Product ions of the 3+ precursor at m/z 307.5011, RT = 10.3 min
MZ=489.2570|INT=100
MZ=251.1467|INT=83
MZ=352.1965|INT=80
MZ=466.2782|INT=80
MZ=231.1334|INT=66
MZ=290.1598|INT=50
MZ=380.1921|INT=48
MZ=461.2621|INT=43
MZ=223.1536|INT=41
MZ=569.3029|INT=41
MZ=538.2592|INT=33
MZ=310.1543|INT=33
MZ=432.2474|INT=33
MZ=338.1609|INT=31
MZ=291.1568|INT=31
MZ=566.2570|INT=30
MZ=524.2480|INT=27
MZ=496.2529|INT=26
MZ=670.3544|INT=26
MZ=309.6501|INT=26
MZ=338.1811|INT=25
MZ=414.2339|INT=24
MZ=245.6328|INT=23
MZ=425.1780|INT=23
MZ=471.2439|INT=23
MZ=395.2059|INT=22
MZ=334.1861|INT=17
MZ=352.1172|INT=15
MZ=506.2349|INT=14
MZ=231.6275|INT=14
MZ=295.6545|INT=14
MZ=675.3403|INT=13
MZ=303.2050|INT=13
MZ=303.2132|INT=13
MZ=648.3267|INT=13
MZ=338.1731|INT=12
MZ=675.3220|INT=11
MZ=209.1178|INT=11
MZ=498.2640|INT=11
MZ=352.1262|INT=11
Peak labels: 303.2050 y_3, 432.2474 y_4, 569.3029 y_5, 670.3544 y_6, 251.1467 b_2, 352.1965 b_3, 489.2570 b_4, 309.6501 b_5++, 675.3220 b_6, 338.1609 b_6++, 414.2339 y_4-H2O, 334.1861 b_3-H2O, 471.2439 b_4-H2O, 223.1536 a_2, 461.2621 a_4, 425.1780 THEG internal
Peptide candidates:
1. HLTHEGVK, secure
Precursor mass error: -6.6 ppm; Share of listed intensity explained: 49%; Bonds covered: 5 of 7; From protein: glyceraldehyde-3-phosphate dehydrogenase (NAD(P)(+)) (phosphorylating) (NEF87_004364, A0ABY6HZS9); Protein positions: 109-116; Order not shown by the fragments: H1-L2, V7-K8

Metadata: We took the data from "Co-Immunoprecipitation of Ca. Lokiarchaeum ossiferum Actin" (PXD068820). Derived from Candidatus Lokiarchaeum ossiferum. Sample conditions: material: formaldehyde-crosslinked cell lysate; treatment: IgG beads (control); extract: immunoprecipitation, on-bead digest. The digesting enzyme was trypsin. For these measurements the instrument was timsTOF HT.